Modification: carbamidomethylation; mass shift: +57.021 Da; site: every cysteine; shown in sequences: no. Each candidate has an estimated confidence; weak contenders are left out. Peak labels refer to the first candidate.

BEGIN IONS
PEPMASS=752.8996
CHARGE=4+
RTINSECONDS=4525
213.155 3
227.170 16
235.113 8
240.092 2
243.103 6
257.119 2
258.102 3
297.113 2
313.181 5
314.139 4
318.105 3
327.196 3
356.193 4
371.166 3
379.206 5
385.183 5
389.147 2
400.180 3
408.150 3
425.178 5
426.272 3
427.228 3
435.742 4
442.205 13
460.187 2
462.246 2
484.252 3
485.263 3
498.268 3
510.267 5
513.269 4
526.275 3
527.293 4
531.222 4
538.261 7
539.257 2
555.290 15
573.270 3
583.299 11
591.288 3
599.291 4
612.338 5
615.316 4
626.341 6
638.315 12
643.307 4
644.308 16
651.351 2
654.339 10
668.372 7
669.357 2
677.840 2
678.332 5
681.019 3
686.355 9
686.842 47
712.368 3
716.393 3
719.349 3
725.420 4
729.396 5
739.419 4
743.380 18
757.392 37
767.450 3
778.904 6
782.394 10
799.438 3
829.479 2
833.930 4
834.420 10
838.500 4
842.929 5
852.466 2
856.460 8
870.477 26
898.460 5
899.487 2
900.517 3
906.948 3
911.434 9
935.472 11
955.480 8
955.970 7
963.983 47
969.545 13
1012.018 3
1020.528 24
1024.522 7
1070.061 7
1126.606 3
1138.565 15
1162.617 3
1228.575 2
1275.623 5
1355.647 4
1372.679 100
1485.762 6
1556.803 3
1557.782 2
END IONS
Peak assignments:
356.193,internal-LGGQ
371.166,internal-GGQQ
379.206,y3
385.183,internal-GQQA
389.147,internal-MGEA
462.246,internal-IPHN
526.275,y4
583.299,y5
591.288,internal-PHNLE
615.316,b6
638.315,y11++
654.339,y6
677.840,y12-H2O++
678.332,y12-NH3++
686.355,b7
686.842,y12++
719.349,internal-PHNLEQ
729.396,a8
743.380,y13++
757.392,b8
778.904,y14++
782.394,y7
833.930,y15-H2O++
834.420,y15-NH3++
842.929,y15++
852.466,b9-H2O
870.477,b9
911.434,y8
935.472,y17++
963.983,y18++
969.545,b10
1012.018,y19-NH3++
1020.528,y19++
1024.522,y9
1070.061,y20++
1126.606,y21++
1138.565,y10
1275.623,y11
1355.647,y12-NH3
1372.679,y12
1485.762,y13
1556.803,y14
1557.782,y14 M+1
Ranking:
#1 LLMGEAAALVLGGQQAIPHNLEQAGFGFR (very high)
Modified residues: none
Elemental formula: C135H214N38O38S
Calculated mass: 3007.5702 Da
Error: -0.3 ppm
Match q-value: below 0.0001
From protein: TIGR01777 family protein (GPY51_20445, A0A6L9JP61)
Residues: 257-285
Residues whose order the peaks leave open: L1-A6, G13-Q14, G27-R29

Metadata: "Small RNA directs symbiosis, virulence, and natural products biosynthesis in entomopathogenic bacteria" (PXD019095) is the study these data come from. The specimen is from Photorhabdus laumondii. Digestion of the proteins employed trypsin. Which instrument? Q Exactive.